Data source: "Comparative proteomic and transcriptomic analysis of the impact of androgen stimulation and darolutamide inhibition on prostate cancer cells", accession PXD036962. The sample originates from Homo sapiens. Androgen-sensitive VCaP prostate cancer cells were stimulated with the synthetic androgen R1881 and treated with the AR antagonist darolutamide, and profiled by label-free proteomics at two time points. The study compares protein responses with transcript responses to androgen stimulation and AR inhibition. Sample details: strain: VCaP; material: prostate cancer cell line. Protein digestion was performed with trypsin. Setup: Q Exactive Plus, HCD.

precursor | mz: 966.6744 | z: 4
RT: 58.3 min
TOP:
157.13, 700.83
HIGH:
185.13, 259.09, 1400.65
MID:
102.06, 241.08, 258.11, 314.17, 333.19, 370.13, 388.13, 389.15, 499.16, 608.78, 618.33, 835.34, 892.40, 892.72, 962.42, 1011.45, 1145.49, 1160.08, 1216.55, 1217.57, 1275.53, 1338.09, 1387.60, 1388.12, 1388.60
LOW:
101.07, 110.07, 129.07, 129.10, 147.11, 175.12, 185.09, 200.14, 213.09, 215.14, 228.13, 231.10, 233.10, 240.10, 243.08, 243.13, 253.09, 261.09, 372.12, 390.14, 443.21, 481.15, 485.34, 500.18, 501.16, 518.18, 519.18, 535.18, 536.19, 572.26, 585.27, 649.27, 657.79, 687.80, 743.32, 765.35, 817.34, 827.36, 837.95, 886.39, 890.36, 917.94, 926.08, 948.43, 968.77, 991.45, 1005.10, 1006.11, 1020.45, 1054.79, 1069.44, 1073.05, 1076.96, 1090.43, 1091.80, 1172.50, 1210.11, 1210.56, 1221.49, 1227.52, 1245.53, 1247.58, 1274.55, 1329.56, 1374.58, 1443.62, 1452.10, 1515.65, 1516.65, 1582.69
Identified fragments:
- imm Q, 101.07
- imm E, 102.06
- imm H, 110.07
- y1-H2O, 129.10
- y1, 147.11
- a2, 157.13
- internal-PS, 185.09
- b2, 185.13
- internal-QV-CO, 200.14
- internal-DP, 213.09
- internal-LE-CO, 215.14
- internal-QV, 228.13
- internal-EE-CO, 231.10
- internal-EM-CO, 233.10
- internal-EQ-H2O, 240.10
- internal-EE-H2O, 241.08
- internal-EM-H2O, 243.08
- internal-LE, 243.13
- internal-HD, 253.09
- internal-EQ, 258.11
- internal-EE, 259.09
- internal-EM, 261.09
- b3, 314.17
- y2, 333.19
- internal-EEE-H2O, 370.13
- internal-EEM-H2O, 372.12
- internal-EEE, 388.13
- internal-MEQ, 389.15
- internal-EEM, 390.14
- b4, 443.21
- internal-EEEM, 519.18
- b5, 572.26
- y9^2+, 608.78
- y4, 618.33
- y11^2+, 700.83
- y22^3+, 892.40
- y16-H2O^2+, 1011.45
- y16^2+, 1020.45
- y26^3+, 1054.79
- y17^2+, 1076.96
- y18^2+, 1145.49
- y9, 1216.55
- b11-H2O, 1227.52
- b11, 1245.53
- y22-NH3^2+, 1329.56
- y22^2+, 1338.09
- y23^2+, 1387.60
- y11, 1400.65
- y12, 1515.65
- y12 isotope, 1516.65
Ranked matches:
1) ALEEEEMEQVGQAEHLEEEHDPSPEEQDREWK via the M+1 peak - 0.70
2) ALEEEEMEQ(deam)VGQAEHLEEEHDPSPEEQDREWK - 0.15
The extra dalton could be deamidation or an isotope peak.
Organism: Homo sapiens